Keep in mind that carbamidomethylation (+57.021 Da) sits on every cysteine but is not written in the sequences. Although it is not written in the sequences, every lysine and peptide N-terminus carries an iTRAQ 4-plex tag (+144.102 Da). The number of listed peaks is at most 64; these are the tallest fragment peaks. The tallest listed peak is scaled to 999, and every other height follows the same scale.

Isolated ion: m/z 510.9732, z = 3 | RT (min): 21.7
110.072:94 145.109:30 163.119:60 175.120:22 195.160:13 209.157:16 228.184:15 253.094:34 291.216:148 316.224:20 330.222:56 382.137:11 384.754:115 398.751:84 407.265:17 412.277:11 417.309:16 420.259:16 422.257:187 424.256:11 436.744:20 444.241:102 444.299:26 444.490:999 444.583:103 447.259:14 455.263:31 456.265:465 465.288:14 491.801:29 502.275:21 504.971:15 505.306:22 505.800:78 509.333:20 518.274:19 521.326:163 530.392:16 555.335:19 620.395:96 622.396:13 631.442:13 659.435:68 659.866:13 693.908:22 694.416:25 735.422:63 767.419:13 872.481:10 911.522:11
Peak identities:
456.265  b5(2+)
422.257  y2
521.326  y3
291.216  y1
620.395  y4
110.072  imm(H)
398.751  b4(2+)
505.800  b6(2+)
659.435  b3
735.422  y5
330.222  b3(2+)
253.094  int(HD)
145.109  whole tag
505.306  p-H2O(3+) isotope
436.744  y6(2+)
555.335  b7(2+)
530.392  b2
417.309  b1
209.157  b1(2+)
504.971  p-H2O(3+)
447.259  b5-H2O(2+)
631.442  a3
911.522  b5
382.137  int(EHD)
872.481  y6
Peptide candidates:
- KIEHDVVMK [99%]
PTMs: only the fixed ones | Theoretical neutral mass: 1529.8965 Da | Matched intensity: 50% | Cleavages seen: 8 of 8 | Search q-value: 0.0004 | Measured neutral mass: 1529.898 Da | Residues the ladder does not order: none

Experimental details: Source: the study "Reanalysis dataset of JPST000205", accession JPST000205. Taxon: Homo sapiens. The sample: strain: HCT116; material: cells; health: colorectal cancer; itraq mix: metastatic clone (116, 117) vs non-metastatic parent clone (114, 115). Peptides were generated by digestion with trypsin. Data acquired on LTQ Orbitrap Velos.